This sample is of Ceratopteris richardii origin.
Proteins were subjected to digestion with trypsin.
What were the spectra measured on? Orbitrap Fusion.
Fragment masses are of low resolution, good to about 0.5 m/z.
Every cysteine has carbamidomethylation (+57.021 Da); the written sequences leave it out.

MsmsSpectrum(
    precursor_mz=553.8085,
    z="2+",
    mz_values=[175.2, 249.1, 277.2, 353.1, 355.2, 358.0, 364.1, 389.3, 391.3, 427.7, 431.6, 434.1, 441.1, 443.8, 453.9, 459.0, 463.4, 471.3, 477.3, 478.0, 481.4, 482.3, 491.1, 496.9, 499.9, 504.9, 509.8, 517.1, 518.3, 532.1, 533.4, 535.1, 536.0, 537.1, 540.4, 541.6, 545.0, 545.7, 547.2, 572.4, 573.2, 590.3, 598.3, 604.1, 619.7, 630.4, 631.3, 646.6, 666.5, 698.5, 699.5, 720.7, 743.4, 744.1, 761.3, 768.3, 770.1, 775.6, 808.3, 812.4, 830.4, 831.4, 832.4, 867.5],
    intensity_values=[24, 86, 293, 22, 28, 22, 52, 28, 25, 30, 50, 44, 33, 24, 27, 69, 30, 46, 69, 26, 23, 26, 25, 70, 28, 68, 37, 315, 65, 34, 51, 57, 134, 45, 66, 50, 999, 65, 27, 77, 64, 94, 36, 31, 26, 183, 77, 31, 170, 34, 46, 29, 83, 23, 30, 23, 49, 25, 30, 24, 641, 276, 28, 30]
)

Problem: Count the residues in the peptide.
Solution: 10 residues long.

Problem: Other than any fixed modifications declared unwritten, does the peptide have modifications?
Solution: No, none.

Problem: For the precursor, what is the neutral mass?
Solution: From (m/z − 1.00728) × 2 we get 1105.602 Da.

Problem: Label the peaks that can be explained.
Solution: 249.1 a2, 277.2 b2, 364.1 b3, 477.3 b4, 517.1 y5, 518.3 y5 iso1, 545.0 prec-H2O++, 572.4 b5-H2O, 590.3 b5, 630.4 y6, 631.3 y6 iso1, 743.4 y7, 812.4 y8-H2O, 830.4 y8, 831.4 y8 iso1

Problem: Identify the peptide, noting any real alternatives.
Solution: {"LYSLLPDSAK": "99%"}

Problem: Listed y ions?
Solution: y5, y6, y7 and y8.

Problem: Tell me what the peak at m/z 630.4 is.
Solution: mz=630.4; ion=y6; description=the last 6 residues (LPDSAK), charge 1+

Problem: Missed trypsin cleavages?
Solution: No.

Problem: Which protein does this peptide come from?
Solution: Large ribosomal subunit protein uL15/eL18 domain-containing protein (KP509_29G012700, A0A8T2R4U2), residues 78 to 87.